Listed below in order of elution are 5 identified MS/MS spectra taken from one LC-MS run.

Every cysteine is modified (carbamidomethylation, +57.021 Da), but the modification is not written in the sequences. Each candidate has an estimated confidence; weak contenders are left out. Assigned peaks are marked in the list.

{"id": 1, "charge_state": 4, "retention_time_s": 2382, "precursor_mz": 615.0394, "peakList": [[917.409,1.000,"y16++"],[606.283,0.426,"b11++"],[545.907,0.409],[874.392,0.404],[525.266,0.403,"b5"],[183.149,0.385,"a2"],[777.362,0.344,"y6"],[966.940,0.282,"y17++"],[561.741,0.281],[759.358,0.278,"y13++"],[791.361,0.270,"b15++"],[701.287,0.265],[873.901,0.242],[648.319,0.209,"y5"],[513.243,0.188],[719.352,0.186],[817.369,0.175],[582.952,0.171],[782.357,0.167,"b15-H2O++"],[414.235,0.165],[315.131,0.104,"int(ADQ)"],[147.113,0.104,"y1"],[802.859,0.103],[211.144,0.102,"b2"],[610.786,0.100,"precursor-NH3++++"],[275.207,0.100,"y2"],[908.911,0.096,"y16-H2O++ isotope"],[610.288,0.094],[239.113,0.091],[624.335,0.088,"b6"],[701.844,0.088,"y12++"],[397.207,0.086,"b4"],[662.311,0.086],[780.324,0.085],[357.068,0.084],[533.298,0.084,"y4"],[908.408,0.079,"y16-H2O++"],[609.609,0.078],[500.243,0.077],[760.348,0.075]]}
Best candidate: PIADQVSNDDRPEGSVEDEEKK
ID confidence: 0.99
Calculated monoisotopic mass: 2456.1303 Da; Precursor error: -0.7 ppm; Cleavages seen: 13 of 21; From protein: Apoptotic chromatin condensation inducer in the nucleus (ACIN1, Q9UKV3); Neutral mass: 2456.128 Da

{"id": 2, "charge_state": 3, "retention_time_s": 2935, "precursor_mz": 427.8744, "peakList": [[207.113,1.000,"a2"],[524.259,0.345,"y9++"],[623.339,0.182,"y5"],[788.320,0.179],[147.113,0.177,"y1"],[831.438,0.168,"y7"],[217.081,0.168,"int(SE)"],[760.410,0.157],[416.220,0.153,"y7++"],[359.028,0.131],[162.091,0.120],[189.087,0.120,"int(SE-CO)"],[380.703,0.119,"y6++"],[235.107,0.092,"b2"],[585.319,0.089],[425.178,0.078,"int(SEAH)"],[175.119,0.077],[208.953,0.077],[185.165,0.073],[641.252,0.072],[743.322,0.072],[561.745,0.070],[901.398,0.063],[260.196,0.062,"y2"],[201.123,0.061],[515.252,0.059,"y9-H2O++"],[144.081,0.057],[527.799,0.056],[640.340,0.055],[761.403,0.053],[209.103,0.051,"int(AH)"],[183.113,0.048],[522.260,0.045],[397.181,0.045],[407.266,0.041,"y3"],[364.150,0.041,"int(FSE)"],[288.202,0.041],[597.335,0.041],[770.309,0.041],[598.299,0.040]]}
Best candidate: SFSEAHSEFLK
ID confidence: 0.99
Calculated monoisotopic mass: 1280.6037 Da; Precursor error: -1.8 ppm; Cleavages seen: 7 of 10; From protein: Protein disulfide-isomerase A3 (PDIA3, P30101); Neutral mass: 1280.601 Da

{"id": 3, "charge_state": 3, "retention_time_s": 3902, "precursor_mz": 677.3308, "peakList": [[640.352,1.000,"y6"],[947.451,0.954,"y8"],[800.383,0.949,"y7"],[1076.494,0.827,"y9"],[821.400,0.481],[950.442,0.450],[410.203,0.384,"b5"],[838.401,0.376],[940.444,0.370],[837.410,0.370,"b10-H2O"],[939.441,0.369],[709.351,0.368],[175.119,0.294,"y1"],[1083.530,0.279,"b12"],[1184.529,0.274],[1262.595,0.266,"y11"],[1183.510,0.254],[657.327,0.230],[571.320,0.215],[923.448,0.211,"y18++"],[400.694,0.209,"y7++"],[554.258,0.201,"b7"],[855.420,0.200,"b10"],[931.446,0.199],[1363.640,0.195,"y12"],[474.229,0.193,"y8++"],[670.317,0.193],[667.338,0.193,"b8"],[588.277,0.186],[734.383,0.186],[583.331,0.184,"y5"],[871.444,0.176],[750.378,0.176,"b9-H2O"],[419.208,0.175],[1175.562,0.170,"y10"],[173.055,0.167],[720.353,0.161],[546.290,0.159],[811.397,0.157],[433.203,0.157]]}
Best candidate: PSGPAGSLTSVEFCGGTHLR
ID confidence: 0.99
Calculated monoisotopic mass: 2028.9687 Da; Precursor error: +0.9 ppm; Cleavages seen: 12 of 19; From protein: Alanine--tRNA ligase, cytoplasmic (AARS1, P49588); Neutral mass: 2028.971 Da

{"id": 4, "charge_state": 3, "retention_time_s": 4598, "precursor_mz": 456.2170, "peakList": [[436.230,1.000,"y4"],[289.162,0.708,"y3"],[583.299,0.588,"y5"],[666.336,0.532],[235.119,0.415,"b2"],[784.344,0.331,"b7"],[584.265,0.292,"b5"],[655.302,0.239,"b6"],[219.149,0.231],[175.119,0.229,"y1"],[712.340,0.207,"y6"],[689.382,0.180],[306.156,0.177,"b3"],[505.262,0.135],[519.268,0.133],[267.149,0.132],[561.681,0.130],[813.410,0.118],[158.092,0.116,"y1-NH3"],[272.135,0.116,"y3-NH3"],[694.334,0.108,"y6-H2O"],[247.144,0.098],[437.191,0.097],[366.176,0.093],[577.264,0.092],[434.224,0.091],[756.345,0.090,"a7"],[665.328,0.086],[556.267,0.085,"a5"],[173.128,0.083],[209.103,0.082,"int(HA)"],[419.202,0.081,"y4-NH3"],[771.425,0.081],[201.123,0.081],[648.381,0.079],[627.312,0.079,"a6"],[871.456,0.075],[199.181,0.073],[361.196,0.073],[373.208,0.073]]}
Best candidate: PHAMFAEFFGGR
ID confidence: 0.99
Calculated monoisotopic mass: 1365.6288 Da; Precursor error: +0.3 ppm; Cleavages seen: 8 of 11; From protein: DnaJ homolog subfamily B member 1 (DNAJB1, P25685); Neutral mass: 1365.629 Da

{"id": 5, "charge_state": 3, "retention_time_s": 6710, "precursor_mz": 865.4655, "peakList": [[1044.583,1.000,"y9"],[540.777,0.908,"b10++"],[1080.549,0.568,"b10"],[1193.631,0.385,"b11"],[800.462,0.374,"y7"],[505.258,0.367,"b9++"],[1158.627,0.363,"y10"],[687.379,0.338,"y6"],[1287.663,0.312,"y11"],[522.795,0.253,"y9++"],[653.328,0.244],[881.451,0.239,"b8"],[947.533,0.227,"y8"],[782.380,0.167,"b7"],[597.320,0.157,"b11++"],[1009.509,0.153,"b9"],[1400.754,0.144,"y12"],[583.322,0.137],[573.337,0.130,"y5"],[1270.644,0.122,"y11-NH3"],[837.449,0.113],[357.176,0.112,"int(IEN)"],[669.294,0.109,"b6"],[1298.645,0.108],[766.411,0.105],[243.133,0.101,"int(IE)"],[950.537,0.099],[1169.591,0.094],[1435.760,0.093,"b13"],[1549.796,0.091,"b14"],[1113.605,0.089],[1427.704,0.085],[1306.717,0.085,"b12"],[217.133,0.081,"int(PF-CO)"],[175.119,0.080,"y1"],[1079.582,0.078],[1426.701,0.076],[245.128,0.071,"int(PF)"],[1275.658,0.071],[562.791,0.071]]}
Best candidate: PAEYAHLVQAIIENPFLNGEVIR as its M+1 isotope
ID confidence: 0.90
Calculated monoisotopic mass: 2592.3700 Da; Cleavages seen: 14 of 22; From protein: 3-hydroxyacyl-CoA dehydrogenase type-2 (HSD17B10, Q99714); Neutral mass: 2593.375 Da (M+1 peak)

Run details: Sample origin: Homo sapiens. Experimental condition: strain: NB4; material: cells; medium: RPMI-1640; method: label-free nanoLC-MS/MS, Q Exactive, Top10 HCD. Frag. method: HCD.